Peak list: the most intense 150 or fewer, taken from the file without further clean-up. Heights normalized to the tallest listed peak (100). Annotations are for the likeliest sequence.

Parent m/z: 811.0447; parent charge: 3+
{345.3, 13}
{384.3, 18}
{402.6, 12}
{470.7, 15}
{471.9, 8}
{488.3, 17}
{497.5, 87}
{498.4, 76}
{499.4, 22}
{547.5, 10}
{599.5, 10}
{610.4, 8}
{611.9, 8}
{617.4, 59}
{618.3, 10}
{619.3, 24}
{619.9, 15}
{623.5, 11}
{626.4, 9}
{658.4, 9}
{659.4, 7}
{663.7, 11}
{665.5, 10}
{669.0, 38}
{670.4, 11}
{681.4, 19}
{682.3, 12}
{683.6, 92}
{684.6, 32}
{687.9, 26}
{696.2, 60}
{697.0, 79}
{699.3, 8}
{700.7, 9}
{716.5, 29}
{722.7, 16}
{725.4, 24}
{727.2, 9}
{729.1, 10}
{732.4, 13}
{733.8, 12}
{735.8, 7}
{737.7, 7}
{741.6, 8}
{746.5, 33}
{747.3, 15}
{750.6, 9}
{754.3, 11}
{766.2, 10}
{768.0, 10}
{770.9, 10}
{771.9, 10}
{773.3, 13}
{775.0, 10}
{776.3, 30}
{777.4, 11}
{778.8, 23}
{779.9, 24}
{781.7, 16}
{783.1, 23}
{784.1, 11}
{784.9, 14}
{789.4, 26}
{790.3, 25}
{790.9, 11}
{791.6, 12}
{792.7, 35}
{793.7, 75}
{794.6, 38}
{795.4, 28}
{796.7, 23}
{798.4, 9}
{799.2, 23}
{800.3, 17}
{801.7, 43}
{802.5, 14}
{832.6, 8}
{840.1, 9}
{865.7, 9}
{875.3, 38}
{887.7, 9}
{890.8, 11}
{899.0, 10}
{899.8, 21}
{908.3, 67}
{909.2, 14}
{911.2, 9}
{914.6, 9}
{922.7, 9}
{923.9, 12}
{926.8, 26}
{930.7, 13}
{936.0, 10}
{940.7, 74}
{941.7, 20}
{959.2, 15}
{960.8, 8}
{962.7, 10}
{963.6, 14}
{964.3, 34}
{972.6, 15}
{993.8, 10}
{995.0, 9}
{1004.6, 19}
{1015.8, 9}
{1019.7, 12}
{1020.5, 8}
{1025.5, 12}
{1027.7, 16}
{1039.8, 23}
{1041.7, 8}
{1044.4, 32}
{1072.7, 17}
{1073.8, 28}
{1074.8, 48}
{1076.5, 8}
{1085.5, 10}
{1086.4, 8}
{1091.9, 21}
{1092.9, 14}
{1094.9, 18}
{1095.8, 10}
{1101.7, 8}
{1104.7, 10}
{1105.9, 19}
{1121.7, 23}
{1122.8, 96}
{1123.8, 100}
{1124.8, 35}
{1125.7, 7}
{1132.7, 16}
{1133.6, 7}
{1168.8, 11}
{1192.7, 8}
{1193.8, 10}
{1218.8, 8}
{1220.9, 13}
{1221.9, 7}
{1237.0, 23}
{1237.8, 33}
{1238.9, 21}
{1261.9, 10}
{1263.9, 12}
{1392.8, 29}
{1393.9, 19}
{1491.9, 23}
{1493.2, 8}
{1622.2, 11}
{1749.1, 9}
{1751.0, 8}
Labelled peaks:
mz,ion
345.3,y3 +TPK
683.6,y7
940.7,y9 +EQ
1039.8,y10 +V
1168.8,y11 +E
735.8,y14^2 +ETA
908.3,y17^2 +PTM[Oxidation]
972.6,y18^2 +E
488.3,b4
617.4,b5 +E
1192.7,b10
1392.8,b12 +AE
697.0,b12^2
746.5,b13^2 +V
875.3,b15^2 +EQ
959.2,b17^2 +PA
1015.8,b18^2 +L
1044.4,b19^2 +G
1094.9,b20^2 +T
665.5,y7-18
737.7,b13-18^2
618.3,b5+i
684.6,y7+i
941.7,y9+i
1393.9,b12+i
Interpretation: TEEQEPTM[Oxidation]ETAEVEQPALGTPK (very likely)
Mods: oxidation on M8
Mass error: +0.6 ppm
Backbone bonds with an ion: 12 of 21

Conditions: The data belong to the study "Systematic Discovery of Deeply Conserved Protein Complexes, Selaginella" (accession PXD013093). The sample was obtained from Selaginella moellendorffii. The protease used was trypsin. Acquisition instrument: Orbitrap Fusion Lumos. Fragment tolerance: 0.5 m/z.